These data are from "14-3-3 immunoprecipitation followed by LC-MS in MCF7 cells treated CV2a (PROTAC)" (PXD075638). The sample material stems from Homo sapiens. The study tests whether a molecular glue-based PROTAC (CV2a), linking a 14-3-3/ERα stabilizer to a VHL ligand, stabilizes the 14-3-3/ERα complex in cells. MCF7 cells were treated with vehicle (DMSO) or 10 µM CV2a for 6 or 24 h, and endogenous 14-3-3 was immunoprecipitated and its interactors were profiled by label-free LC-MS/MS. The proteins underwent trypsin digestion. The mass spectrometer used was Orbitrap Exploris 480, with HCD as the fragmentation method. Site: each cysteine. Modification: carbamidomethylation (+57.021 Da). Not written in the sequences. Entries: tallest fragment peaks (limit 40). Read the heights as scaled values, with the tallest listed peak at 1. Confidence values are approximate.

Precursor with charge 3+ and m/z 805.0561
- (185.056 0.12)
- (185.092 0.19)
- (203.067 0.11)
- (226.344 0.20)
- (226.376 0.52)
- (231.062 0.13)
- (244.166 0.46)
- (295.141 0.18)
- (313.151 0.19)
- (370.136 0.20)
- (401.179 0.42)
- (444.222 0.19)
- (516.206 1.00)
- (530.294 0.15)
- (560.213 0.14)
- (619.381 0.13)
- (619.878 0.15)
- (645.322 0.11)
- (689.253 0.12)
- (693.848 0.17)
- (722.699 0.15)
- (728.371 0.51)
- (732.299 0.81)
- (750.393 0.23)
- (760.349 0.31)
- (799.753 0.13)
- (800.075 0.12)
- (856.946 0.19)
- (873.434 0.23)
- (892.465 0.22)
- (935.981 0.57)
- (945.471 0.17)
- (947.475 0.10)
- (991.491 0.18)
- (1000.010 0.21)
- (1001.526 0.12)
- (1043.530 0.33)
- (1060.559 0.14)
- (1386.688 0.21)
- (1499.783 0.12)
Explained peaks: 244.166: y2 +PK; 530.294: y5 +SQA; 645.322: y6 +D; 760.349: y7 +N(+0.98); 873.434: y8 +L; 1001.526: y9 +K; 1386.688: y13; 693.848: y13^2+; 1499.783: y14 +L; 750.393: y14^2+; 856.946: y16^2+ +NV; 892.465: y17^2+ +A; 935.981: y18^2+ +S; 1000.010: y19^2+ +Q; 1043.530: y20^2+ +S; 728.371: y21^3+ +P; 231.062: b2 +DD; 991.491: y19-17^2+; 203.067: a2; 185.092: PS internal; 295.141: PSQ-18 internal; 313.151: PSQ internal; 401.179: QSAN internal
Candidate: DDPSQSANVLGEAQKLN(+0.98)DSQAPK, 0.99
Chemical formula: C99H161N29O41
Error: +2.5 ppm
Share of listed intensity explained: 56%
Bond coverage: 14 of 22
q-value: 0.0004
Protein's organism: Staphylococcus aureus
Measured neutral mass: 2412.146 Da
Order not fixed by the main ion series: N8-V9, G11-Q14, S19-A21, P22-K23